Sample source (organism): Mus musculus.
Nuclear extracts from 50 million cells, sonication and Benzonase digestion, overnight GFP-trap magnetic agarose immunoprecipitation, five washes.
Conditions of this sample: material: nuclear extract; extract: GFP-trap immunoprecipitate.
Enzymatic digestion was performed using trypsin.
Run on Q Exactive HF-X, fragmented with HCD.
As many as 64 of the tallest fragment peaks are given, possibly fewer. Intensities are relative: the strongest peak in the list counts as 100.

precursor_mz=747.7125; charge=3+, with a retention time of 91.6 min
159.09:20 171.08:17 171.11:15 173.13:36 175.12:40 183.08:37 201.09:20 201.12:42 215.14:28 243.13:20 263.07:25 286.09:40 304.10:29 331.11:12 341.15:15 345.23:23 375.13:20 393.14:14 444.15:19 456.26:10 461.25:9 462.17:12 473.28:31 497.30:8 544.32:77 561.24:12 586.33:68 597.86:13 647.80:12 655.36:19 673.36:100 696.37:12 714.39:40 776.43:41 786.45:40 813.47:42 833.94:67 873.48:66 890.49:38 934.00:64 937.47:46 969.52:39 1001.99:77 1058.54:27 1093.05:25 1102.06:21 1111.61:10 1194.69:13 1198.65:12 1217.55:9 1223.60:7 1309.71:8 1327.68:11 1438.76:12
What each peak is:
183.08	b_2-H2O
201.09	b_2
286.09	b_3-H2O
304.10	b_3
375.13	b_4
444.15	b_5-H2O
462.17	b_5
597.86	y_10(2+)
655.36	y_11(2+)
776.43	y_13(2+)
833.94	y_14(2+)
890.49	y_15(2+)
934.00	y_16(2+)
969.52	y_17(2+)
1194.69	y_10
1309.71	y_11
1438.76	y_12
Candidates, best first:
* (ac)-ASCASIDIEDATQHLRDILK	90%
Molecular formula: C94H157N27O34S | Theoretical neutral mass: 2240.1107 Da | Mass error: +2.2 ppm | Explained intensity: 31% | Backbone bonds with an ion: 9 of 19 | Source protein: Enhancer of mRNA-decapping protein 4 (Edc4, Q3UJB9) | Residues: 2-21 | Neutral mass: 2240.116 Da | Order not shown by the fragments: A1-S2, A11-K20